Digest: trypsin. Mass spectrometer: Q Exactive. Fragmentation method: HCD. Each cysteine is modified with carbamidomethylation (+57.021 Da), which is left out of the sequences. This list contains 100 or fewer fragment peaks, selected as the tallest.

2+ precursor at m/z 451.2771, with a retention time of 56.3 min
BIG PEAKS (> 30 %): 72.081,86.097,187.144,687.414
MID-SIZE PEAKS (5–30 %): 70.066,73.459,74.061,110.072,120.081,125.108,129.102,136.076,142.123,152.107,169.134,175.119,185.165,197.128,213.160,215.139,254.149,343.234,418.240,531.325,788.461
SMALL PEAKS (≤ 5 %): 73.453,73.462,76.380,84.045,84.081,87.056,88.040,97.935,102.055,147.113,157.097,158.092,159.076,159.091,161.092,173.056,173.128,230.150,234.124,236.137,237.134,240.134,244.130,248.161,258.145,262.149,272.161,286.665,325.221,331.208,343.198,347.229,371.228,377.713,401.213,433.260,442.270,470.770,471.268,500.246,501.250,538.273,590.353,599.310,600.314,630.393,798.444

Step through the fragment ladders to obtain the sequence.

The precursor appears at m/z 451.2771 with charge 2+; its neutral mass is 900.540 Da.

From a start of water plus a proton (19.018), the y ions read from the C-terminal end:
y1 175.119: +156.101 = R
y? 331.208: +156.089 = a mass that would fit R, or G + V
y? 418.240: +87.032 = S
y? 531.325: +113.085 = L/I
y? 630.393: +99.068 = V
y? 687.414: +57.021 = G
y? 788.461: +101.047 = T
Difference between MH+ and the last y ion: 113.09 = L/I

Here is the b series, read from the N-terminus and starting from a proton (1.007):
b2 215.139: +214.132 = a mass that would fit L/I + T
b3 272.161: +57.022 = G
b4 371.228: +99.067 = V

What the steps support is LTGVLS(156.089 Da)R; they leave the rest open. Read L as L or I.

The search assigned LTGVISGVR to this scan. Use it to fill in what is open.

GV weighs 156.090, for the gap of 156.089.
Its calculated mass is 900.539 Da, and the precursor gives 900.540.

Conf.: 99%
Labelled peaks:
72.081 imm. V
74.061 imm. T
86.097 imm. L/I
129.102 GV-CO internal
157.097 GV internal
158.092 y(1)-NH3
159.076 TG internal
175.119 y(1)
185.165 VI-CO internal
187.144 a(2)
197.128 b(2)-H2O
213.160 VI internal
215.139 b(2)
240.134 TGV-H2O internal
244.130 SGV internal
254.149 b(3)-H2O
258.145 TGV internal
272.161 b(3)
331.208 y(3)
343.234 a(4)
371.228 b(4)
401.213 y(4)-NH3
418.240 y(4)
442.270 prec-H2O(2+)
531.325 y(5)
630.393 y(6)
687.414 y(7)
788.461 y(8)